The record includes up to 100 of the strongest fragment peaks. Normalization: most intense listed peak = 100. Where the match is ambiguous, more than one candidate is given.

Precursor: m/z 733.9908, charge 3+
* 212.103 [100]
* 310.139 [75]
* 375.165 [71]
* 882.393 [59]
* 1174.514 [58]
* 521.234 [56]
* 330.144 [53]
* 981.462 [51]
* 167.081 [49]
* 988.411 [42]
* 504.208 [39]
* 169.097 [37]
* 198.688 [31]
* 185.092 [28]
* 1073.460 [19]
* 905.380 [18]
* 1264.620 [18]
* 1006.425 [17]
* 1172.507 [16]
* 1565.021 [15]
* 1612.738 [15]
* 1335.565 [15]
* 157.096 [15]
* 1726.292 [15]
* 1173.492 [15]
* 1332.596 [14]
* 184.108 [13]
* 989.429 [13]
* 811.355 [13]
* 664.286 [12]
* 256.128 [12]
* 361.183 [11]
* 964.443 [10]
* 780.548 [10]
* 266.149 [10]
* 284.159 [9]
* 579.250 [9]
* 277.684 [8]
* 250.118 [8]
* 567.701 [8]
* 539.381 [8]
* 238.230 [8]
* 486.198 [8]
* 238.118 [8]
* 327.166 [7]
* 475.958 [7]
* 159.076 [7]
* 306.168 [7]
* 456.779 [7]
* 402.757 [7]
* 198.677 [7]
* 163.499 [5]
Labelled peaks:
mz,ion
310.139,y2 +YQ
521.234,y4 +PN
159.076,b2 +AS
256.128,b3 +P
327.166,b4 +A
504.208,y4-17
238.118,b3-18
Matches:
1) ASPAPNETHYYTPSYPNYQ (prob. 90%)
Backbone bonds with an ion: 5 of 18
Protein: Sugar nucleotide epimerase related (A0A3Q0KQB7)
Taxon: Schistosoma mansoni
Neutral mass: 2198.951 Da
Residues whose order the peaks leave open: A1-S2, P5-Y15, P16-N17, Y18-Q19
Probably mixed in: TTPSVVAFTSDGER/2 at m/z 733.86, with y3 361.183, y6 664.286, y7 811.355, y8 882.393, y9 981.462, y12 1264.620

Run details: Sampled organism(s): Schistosoma mansoni. The sample: material: esophageal fragment of adult worm; time: adult, 45 days after mouse infection. Peptides were produced with trypsin as the protease. Instrument for these spectra: Q Exactive HF.